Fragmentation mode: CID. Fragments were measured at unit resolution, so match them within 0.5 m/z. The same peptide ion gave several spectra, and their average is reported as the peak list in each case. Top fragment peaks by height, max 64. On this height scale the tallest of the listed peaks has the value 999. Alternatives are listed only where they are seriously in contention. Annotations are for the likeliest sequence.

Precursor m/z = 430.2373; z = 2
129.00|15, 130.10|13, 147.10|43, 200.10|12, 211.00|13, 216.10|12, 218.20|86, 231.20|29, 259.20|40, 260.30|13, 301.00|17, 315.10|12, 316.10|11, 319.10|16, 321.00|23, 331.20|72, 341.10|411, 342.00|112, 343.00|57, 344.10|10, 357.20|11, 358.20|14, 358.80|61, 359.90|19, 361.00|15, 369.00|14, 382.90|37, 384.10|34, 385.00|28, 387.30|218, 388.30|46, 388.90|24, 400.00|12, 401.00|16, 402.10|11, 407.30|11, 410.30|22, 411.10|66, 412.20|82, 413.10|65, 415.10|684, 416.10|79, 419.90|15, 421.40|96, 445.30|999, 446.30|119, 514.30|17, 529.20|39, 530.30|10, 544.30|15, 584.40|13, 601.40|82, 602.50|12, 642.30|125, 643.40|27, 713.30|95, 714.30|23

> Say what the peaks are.
147.10 = y1+; 218.20 = y2+; 231.20 = a2+; 259.20 = b2+; 331.20 = y3+; 415.10 = b4+; 416.10 = b4+ isotope; 421.40 = prec-H2O++; 445.30 = y4+; 446.30 = y4+ isotope; 529.20 = b5+; 530.30 = b5+ isotope; 601.40 = y6+; 602.50 = y6+ isotope; 642.30 = b6+; 643.40 = b6+ isotope; 713.30 = b7+; 714.30 = b7+ isotope

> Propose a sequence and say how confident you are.
E(pyro)FGVNLAK
Confidence: very strong, 99%